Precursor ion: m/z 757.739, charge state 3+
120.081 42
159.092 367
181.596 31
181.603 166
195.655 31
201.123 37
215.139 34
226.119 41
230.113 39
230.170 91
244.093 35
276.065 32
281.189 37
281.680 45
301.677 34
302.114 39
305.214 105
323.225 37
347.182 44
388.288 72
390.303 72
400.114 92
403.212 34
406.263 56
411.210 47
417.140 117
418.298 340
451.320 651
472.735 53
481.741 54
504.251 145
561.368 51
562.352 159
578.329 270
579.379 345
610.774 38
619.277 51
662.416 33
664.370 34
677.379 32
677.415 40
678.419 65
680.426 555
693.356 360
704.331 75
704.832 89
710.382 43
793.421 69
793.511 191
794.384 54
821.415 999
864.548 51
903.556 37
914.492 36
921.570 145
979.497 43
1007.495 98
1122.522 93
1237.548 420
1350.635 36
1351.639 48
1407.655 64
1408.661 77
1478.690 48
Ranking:
1) [+304.2071]-IC[+57.0215]DQWDN[+0.9840]LGALTQK[+304.2071]	99%
PTMs: a TMTpro tag on the N-terminus, carbamidomethylation on C2, deamidation on N7 and a TMTpro tag on K14
Molecular formula: C87[13C]14H161N21[15N]4O31S
Calculated mass: 2270.1862 Da
Share of listed intensity explained: 78%
From protein: Alpha-actinin-1 (Actn1, Q7TPR4)
Position in protein: 479-492
Protein's organism: Mus musculus
Neutral mass: 2270.195 Da
Ion assignments:
120.081 42 ?
159.092 367 Imm-W
181.596 31 ?
181.603 166 ?
195.655 31 ?
201.123 37 ?
215.139 34 internal-LT
226.119 41 ?
230.113 39 internal-TQ
230.170 91 ?
244.093 35 internal-DQ
276.065 32 internal-C[+57.0215]D
281.189 37 ?
281.680 45 y2-17^2+
301.677 34 ?
302.114 39 internal-WD
305.214 105 intact tag
323.225 37 ?
347.182 44 ?
388.288 72 ?
390.303 72 a1
400.114 92 ?
403.212 34 ?
406.263 56 ?
411.210 47 ?
417.140 117 internal-WDN[+0.9840]
418.298 340 b1
451.320 651 y1
472.735 53 ?
481.741 54 ?
504.251 145 ?
561.368 51 y2-18
562.352 159 y2-17
578.329 270 b2
579.379 345 y2
610.774 38 ?
619.277 51 ?
662.416 33 y3-18
664.370 34 ?
677.379 32 ?
677.415 40 ?
678.419 65 ?
680.426 555 y3
693.356 360 b3
704.331 75 ?
704.832 89 ?
710.382 43 ?
793.421 69 a4
793.511 191 y4
794.384 54 ?
821.415 999 b4
864.548 51 y5
903.556 37 y6-18
914.492 36 ?
921.570 145 y6
979.497 43 a5
1007.495 98 b5
1122.522 93 b6
1237.548 420 b7
1350.635 36 b8
1351.639 48 b8 iso1
1407.655 64 b9
1408.661 77 b9 iso1
1478.690 48 b10

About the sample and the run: Sample organism: Mus musculus. Experimental condition: multiplex: pooled TMTpro-16plex channels of mixed experimental conditions. Protease used: trypsin. The mass spectrometer used was Orbitrap Eclipse, with HCD as the fragmentation method.